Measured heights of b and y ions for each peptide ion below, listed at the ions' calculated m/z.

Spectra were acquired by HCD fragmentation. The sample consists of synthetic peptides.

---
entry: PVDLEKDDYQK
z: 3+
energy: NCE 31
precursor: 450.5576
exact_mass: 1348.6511
peaks:
  147.113: 0.693  # y1+
  197.128: 0.457  # b2+
  275.171: 0.116  # y2+
  312.155: 0.585  # b3+
  398.695: 0.123  # y6++
  399.206: 0.107  # b7++
  425.239: 0.225  # b4+
  438.235: 0.344  # y3+
  456.719: 0.156  # b8++
  463.217: 0.056  # y7++
  519.759: 0.332  # y8++
  553.262: 0.250  # y4+
  554.282: 0.257  # b5+
  577.272: 1.000  # y9++
  626.806: 0.917  # y10++
  668.289: 0.593  # y5+
  796.384: 0.305  # y6+
  925.426: 0.216  # y7+

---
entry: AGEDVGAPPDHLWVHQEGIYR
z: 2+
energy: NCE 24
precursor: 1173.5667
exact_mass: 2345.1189
peaks:
  175.119: 0.061  # y1+
  508.288: 0.150  # y4+
  600.262: 0.225  # b7+
  765.389: 0.064  # y6+
  873.939: 1.000  # y14++
  902.448: 0.131  # y7+
  909.395: 0.084  # b10+
  937.968: 0.095  # y16++
  987.503: 0.307  # y17++
  1045.016: 0.077  # y18++
  1046.454: 0.086  # b11+
  1159.538: 0.147  # b12+
  1187.596: 0.069  # y9+
  1300.680: 0.082  # y10+
  1437.739: 0.168  # y11+
  1444.686: 0.091  # b14+
  1649.818: 0.049  # y13+
  1746.871: 0.178  # y14+

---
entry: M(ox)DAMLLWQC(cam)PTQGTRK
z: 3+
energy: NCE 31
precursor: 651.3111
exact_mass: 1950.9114
peaks:
  147.113: 0.246  # y1+
  263.070: 0.477  # b2+
  334.107: 0.489  # b3+
  394.225: 0.192  # y7++
  404.262: 0.053  # y3+
  461.283: 0.133  # y4+
  465.147: 0.055  # b4+
  474.240: 0.190  # y8++
  538.269: 0.174  # y9++
  578.231: 0.101  # b5+
  589.342: 0.093  # y5+
  631.309: 0.533  # y10++
  687.851: 0.501  # y11++
  690.389: 0.062  # y6+
  744.393: 0.407  # y12++
  787.442: 1.000  # y7+
  809.913: 0.267  # y13++
  845.432: 0.336  # y14++
  877.395: 0.083  # b7+
  902.945: 0.113  # y15++
  947.473: 0.679  # y8+
  1075.531: 0.333  # y9+
  1261.611: 0.162  # y10+

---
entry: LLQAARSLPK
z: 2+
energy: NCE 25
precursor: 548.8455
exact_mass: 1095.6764
peaks:
  147.113: 0.039  # y1+
  227.175: 0.190  # b2+
  244.166: 0.938  # y2+
  355.234: 0.135  # b3+
  357.250: 0.027  # y3+
  370.724: 0.028  # b7++
  426.271: 0.036  # b4+
  435.761: 0.659  # y8++
  444.282: 0.026  # y4+
  475.793: 0.039  # b9++
  492.303: 0.306  # y9++
  600.383: 0.047  # y5+
  653.409: 0.032  # b6+
  671.420: 0.127  # y6+
  740.441: 0.075  # b7+
  742.457: 0.318  # y7+
  853.525: 1.000  # b8+
  870.516: 0.443  # y8+
  983.600: 0.011  # y9+

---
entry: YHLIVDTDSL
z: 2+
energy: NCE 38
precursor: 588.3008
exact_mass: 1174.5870
peaks:
  110.071: 0.070  # immonium H
  132.102: 0.298  # y1+
  219.134: 0.278  # y2+
  301.130: 0.941  # b2+
  414.214: 1.000  # b3+
  421.724: 0.010  # b7++
  527.298: 0.264  # b4+
  626.366: 0.107  # b5+
  741.393: 0.098  # b6+
  842.441: 0.023  # b7+
  957.468: 0.034  # b8+

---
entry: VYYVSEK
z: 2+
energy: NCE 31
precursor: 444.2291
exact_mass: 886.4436
peaks:
  147.113: 0.251  # y1+
  263.139: 0.317  # b2+
  276.155: 0.153  # y2+
  363.187: 0.785  # y3+
  394.695: 0.006  # y6++
  426.202: 0.052  # b3+
  462.256: 0.320  # y4+
  625.319: 1.000  # y5+
  788.383: 0.480  # y6+

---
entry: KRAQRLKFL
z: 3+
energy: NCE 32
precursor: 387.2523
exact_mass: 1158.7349
peaks:
  132.102: 0.255  # y1+
  279.170: 0.058  # y2+
  285.203: 0.059  # b2+
  320.704: 0.144  # b5++
  377.246: 0.127  # b6++
  441.293: 1.000  # b7++
  484.299: 0.051  # b4+
  514.827: 0.098  # b8++
  516.327: 0.052  # y8++
  753.484: 0.024  # b6+

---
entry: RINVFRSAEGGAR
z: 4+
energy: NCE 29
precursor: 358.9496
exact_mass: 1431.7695
peaks:
  152.092: 0.151  # y3++
  175.119: 0.416  # y1+
  180.603: 0.099  # y4++
  192.621: 0.014  # b3++
  246.156: 0.280  # y2+
  270.192: 0.268  # b2+
  303.178: 0.402  # y3+
  360.199: 0.929  # y4+
  384.235: 0.901  # b3+
  402.210: 0.300  # y8++
  420.227: 0.022  # b12+++
  437.256: 0.182  # b7++
  472.775: 0.554  # b8++
  475.744: 1.000  # y9++
  483.304: 0.135  # b4+
  489.242: 0.073  # y5+
  537.296: 0.239  # b9++
  565.807: 0.054  # b10++
  582.299: 0.025  # y11++
  647.311: 0.060  # y7+

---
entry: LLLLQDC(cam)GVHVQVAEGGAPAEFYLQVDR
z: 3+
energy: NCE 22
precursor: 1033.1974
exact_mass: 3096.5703
peaks:
  175.119: 0.059  # y1+
  227.175: 0.361  # b2+
  290.146: 0.082  # y2+
  340.259: 0.405  # b3+
  389.214: 0.093  # y3+
  453.344: 0.143  # b4+
  470.748: 0.007  # y7++
  517.273: 0.119  # y4+
  581.402: 0.088  # b5+
  619.314: 1.000  # y10++
  630.357: 0.103  # y5+
  654.833: 0.081  # y11++
  683.344: 0.027  # y12++
  688.871: 0.109  # b12++
  696.429: 0.050  # b6+
  711.854: 0.070  # y13++
  738.406: 0.205  # b13++
  773.924: 0.179  # b14++
  776.376: 0.042  # y14++
  793.420: 0.092  # y6+
  811.894: 0.052  # y15++
  838.445: 0.274  # b15++
  856.460: 0.018  # b7+
  861.428: 0.031  # y16++
  866.956: 0.136  # b16++
  895.467: 0.239  # b17++
  913.481: 0.012  # b8+
  925.458: 0.017  # y17++
  930.985: 0.706  # b18++
  940.489: 0.136  # y7+
  974.992: 0.014  # y18++
  979.512: 0.035  # b19++
  1012.550: 0.048  # b9+
  1015.030: 0.034  # b20++
  1043.521: 0.073  # y19++
  1069.531: 0.075  # y8+
  1079.552: 0.037  # b21++
  1121.566: 0.032  # y21++
  1140.568: 0.049  # y9+
  1149.609: 0.018  # b10+
  1153.086: 0.019  # b22++
  1201.582: 0.069  # y22++
  1234.618: 0.022  # b23++
  1237.621: 0.895  # y10+
  1248.677: 0.031  # b11+
  1259.095: 0.105  # y23++
  1291.160: 0.027  # b24++
  1308.658: 0.050  # y11+
  1323.124: 0.149  # y24++
  1355.189: 0.011  # b25++
  1365.680: 0.079  # y12+
  1376.735: 0.033  # b12+
  1379.666: 0.129  # y25++
  1404.723: 0.017  # b26++
  1422.701: 0.147  # y13+
  1475.804: 0.051  # b13+
  1546.841: 0.027  # b14+
  1551.744: 0.055  # y14+
  1622.781: 0.047  # y15+
  1675.884: 0.020  # b15+
  1721.849: 0.012  # y16+
  1860.964: 0.088  # b18+

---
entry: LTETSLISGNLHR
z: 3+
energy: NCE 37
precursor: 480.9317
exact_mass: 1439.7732
peaks:
  175.119: 0.313  # y1+
  215.139: 0.137  # b2+
  312.178: 0.103  # y2+
  342.183: 0.045  # y6++
  398.725: 0.027  # y7++
  425.262: 0.078  # y3+
  539.305: 0.071  # y4+
  596.326: 0.262  # y5+
  683.358: 1.000  # y6+
  796.442: 0.396  # y7+
  909.526: 0.086  # y8+
  996.559: 0.121  # y9+
  1097.606: 0.055  # y10+